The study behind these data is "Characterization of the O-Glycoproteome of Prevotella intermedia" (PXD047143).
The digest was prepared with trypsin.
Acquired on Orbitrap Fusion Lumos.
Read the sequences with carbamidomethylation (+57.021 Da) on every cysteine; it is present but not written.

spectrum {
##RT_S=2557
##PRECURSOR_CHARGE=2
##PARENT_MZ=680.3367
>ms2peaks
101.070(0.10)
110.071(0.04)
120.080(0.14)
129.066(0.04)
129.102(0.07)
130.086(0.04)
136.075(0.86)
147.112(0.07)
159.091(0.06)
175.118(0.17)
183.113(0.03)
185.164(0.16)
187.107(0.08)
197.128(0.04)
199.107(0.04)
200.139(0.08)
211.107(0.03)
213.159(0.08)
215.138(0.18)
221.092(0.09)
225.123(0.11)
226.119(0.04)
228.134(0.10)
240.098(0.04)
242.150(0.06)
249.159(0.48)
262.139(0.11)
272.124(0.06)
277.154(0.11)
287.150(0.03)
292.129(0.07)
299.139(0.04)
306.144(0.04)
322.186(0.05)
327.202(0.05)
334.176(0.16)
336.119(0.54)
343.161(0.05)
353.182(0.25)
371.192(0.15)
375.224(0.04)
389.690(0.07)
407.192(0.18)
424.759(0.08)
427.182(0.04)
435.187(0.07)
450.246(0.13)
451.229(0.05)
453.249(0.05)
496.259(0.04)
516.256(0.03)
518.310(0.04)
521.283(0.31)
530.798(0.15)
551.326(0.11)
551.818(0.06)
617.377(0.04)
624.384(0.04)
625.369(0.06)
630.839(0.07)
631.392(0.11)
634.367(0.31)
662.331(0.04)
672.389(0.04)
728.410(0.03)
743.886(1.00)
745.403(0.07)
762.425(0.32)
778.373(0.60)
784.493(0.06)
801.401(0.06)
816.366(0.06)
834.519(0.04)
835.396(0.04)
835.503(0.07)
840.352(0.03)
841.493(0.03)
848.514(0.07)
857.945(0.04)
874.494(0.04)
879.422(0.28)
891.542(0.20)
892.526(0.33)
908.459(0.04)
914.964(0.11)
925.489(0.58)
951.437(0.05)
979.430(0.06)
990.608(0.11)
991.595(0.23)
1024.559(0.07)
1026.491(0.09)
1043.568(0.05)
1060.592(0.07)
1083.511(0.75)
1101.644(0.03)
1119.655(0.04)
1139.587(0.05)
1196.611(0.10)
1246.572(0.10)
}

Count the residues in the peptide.
It has 12 residues.

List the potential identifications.
YGDVYQIAGAFR (firm)

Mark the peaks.
136.075 imm. Y
925.489 y8
336.119 b3
762.425 y7
634.367 y6
521.283 y5
407.192 a4
175.118 y1
120.080 imm. F
450.246 y4
101.070 imm. Q
1196.611 y11
221.092 b2
745.403 y7-NH3
1024.559 y9
435.187 b4
272.124 internal GDV
242.150 internal IAG
1139.587 y10
322.186 y2
908.459 y8-NH3
Probable second peptide in the scan: LYGFTPTEFER [z=2] - b2 277.154, b3 334.176, y3 451.229, y6 778.373, y7 879.422, y8 1026.491, y9 1083.511, y10 1246.572